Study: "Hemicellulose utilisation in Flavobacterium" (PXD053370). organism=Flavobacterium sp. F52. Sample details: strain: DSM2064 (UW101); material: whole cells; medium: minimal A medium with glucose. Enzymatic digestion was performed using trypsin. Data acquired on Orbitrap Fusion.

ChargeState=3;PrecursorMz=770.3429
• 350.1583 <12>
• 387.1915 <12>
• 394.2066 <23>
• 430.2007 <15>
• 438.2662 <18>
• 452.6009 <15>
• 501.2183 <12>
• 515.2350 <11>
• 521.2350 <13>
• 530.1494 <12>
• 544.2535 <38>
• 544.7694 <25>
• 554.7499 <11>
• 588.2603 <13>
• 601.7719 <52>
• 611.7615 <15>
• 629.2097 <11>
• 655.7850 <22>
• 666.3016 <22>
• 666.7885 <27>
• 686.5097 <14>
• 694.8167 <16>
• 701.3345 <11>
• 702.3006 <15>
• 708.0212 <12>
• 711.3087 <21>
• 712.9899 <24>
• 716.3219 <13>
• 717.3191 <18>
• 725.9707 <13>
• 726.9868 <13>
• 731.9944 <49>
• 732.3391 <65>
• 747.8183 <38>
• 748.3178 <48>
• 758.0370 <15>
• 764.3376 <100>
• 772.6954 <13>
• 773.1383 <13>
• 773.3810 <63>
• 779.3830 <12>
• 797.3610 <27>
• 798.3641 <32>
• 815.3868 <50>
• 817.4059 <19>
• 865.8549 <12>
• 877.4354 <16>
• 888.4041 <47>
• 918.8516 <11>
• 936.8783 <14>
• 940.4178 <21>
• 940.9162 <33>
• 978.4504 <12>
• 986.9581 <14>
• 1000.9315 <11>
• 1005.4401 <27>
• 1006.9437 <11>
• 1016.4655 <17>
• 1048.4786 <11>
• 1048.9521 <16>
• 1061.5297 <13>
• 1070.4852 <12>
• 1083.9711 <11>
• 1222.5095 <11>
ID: N(deam)GKEQSAVYEDAQDGYDYKK
How sure: 90%
Molecular formula: C99H145N25O39 | Precursor error: -2.7 ppm | Bond coverage: 11 of 19 | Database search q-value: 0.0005 | Stretches of unproven order: N1-G2, K3-E4, Q5-A7, G15-D17, Y18-K20
Peaks accounted for: 438.2662 y3; 773.3810 y6; 387.1915 y6++; 888.4041 y7; 1016.4655 y8; 544.2535 y9++; 601.7719 y10++; 666.3016 y11++; 747.8183 y12++; 797.3610 y13++; 940.4178 y16++; 712.9899 y18+++; 430.2007 b4; 716.3219 b7; 815.3868 b8; 978.4504 b9; 1222.5095 b11; 611.7615 b11++; 711.3087 b13++; 1070.4852 y9-NH3; 798.3641 b8-NH3; 702.3006 b13-H2O++; 764.3376 prec-H2O+++; 748.3178 y12++ isotope; 940.9162 y16++ isotope